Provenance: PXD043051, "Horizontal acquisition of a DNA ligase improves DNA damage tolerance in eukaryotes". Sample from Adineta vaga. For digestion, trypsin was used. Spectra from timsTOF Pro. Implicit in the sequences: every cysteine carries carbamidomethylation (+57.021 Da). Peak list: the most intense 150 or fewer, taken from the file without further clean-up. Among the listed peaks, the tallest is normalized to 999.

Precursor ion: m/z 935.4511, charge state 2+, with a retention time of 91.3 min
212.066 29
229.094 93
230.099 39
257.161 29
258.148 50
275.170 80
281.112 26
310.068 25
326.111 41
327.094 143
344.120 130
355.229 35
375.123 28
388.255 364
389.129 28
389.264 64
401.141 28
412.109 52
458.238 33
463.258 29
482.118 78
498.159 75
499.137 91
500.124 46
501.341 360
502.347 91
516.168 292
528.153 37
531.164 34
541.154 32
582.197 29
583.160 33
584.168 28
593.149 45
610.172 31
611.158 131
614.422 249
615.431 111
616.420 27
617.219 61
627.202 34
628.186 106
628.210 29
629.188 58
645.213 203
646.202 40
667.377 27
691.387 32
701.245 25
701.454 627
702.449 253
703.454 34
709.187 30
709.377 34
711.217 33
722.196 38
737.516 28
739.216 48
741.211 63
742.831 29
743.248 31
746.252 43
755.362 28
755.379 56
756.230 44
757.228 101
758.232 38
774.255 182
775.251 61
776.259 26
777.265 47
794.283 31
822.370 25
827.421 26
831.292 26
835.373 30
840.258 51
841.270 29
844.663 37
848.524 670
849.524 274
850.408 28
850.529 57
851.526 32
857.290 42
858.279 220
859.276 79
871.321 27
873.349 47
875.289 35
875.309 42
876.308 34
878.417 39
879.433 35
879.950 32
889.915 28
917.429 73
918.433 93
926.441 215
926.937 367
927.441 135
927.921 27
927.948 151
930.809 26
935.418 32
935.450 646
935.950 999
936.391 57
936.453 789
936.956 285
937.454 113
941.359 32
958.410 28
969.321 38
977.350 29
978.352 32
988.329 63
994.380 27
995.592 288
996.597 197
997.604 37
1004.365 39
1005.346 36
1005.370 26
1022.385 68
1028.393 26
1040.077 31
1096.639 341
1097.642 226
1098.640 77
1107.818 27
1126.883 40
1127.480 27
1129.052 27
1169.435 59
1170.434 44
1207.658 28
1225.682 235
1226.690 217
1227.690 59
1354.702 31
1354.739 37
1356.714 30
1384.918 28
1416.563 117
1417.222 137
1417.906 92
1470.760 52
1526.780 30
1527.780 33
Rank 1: NNDGQ[Deamidated]EESFFSLLLQK, 0.95
Chemical formula: C82H124N20O30 | Theoretical neutral mass: 1868.8792 Da | Error: +4.5 ppm | Share of listed intensity explained: 58% | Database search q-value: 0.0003
Fragment ions: 212.07 b2-NH3, 229.09 b2, 257.16 y2-H2O, 258.15 y2-NH3, 275.17 y2, 326.11 b3-H2O, 327.09 b3-NH3, 344.12 b3, 388.26 y3, 401.14 b4, 501.34 y4, 502.35 y4 13C, 614.42 y5, 615.43 y5 13C, 701.45 y6, 755.38 y13-NH3++, 848.52 y7, 849.52 y7 13C, 850.53 y7 13C2, 851.53 y7 13C3, 857.29 b8-H2O, 858.28 b8-NH3, 859.28 b8-NH3 13C, 875.31 b8, 876.31 b8 13C, 878.42 y15++, 926.44 parent-H2O++, 926.94 parent-NH3++, 927.44 parent-NH3++ 13C, 927.95 parent-NH3++ 13C2, 935.45 parent++, 935.95 parent++ 13C, 936.45 parent++ 13C2, 936.96 parent++ 13C3, 994.38 a9, 995.59 y8, 996.60 y8 13C, 997.60 y8 13C2, 1004.37 b9-H2O, 1005.35 b9-NH3, 1005.37 b9-H2O 13C, 1022.39 b9, 1169.44 b10, 1170.43 b10 13C, 1526.78 y13, 1527.78 y13 13C